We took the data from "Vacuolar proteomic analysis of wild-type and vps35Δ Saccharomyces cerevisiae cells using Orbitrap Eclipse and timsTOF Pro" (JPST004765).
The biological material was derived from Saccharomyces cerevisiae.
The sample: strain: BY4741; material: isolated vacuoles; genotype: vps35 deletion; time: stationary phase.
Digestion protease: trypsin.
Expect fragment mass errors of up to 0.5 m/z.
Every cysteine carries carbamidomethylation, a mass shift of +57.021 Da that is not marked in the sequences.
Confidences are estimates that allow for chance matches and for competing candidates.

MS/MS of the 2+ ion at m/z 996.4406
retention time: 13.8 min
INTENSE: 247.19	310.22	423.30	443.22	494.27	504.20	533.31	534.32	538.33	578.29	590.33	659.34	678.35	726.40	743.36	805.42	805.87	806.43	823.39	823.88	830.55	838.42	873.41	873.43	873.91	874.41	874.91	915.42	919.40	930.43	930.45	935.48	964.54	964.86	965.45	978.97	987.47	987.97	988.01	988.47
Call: VFTGQGSQEQGM[+15.9949]GMDLYK
Assignment confidence: highly likely
Other possibilities: VFTGQGSQEQGMGM[+15.9949]DLYK (less likely)
Theoretical neutral mass: 1990.8765 Da
Error: -4.9 ppm
Intensity explained: 36%
Bonds covered: 10 of 17
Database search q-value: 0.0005
Protein: Fatty acid synthase subunit beta (FAS1, P07149)
Residues: 1665-1682
Protein's organism: Saccharomyces cerevisiae
Observed mass: 1990.867 Da
Residues the ladder does not order: V1-F2, T3-Q5, S7-Q8, E9-Q10, G13-M14, Y17-K18
Marked peaks (first sequence):
b2: 247.19
y2: 310.22
y3: 423.30
b5: 533.31
y4: 538.33
b6: 590.33
b7-H2O: 659.34
y6: 726.40
b8: 805.42
y7: 873.43
y8: 930.43
precursor-H2O(2+): 987.47